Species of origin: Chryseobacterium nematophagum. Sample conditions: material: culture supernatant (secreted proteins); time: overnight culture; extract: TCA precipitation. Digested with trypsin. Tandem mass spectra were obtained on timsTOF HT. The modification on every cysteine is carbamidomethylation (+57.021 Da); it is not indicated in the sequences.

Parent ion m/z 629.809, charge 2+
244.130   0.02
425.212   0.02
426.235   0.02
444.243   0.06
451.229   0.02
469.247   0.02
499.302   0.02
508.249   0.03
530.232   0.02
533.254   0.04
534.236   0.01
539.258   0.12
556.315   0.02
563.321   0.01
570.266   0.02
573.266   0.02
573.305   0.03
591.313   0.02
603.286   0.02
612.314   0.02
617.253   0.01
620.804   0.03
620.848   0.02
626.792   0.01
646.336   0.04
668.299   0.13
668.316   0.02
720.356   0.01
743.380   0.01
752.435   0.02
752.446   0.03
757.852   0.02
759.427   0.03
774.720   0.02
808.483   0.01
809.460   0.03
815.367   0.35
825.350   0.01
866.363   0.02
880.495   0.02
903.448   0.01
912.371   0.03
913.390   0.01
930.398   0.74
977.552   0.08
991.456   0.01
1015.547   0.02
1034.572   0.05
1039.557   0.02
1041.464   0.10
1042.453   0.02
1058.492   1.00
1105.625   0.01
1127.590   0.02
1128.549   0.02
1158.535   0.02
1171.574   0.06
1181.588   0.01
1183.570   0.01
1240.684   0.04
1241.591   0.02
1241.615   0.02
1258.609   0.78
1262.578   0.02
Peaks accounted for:
y3+: 425.212
y4+: 539.258
y5+: 668.299
y6+: 815.367
y7+: 930.398
y8+: 1058.492
y9+: 1171.574
b4+: 444.243
b5+: 591.313
b6+: 720.356
y8-NH3+: 1041.464
b4-H2O+: 426.235
b5-H2O+: 573.305
b9-NH3++: 534.236
a5+: 563.321
p-H2O++: 620.804
p+: 1258.609
internal-KD: 244.130
Sequence: SIKDFENSYR
Estimated confidence: firm, 99%
Modified residues: none
Calculated monoisotopic mass: 1257.5990 Da
Bonds covered: 7 of 9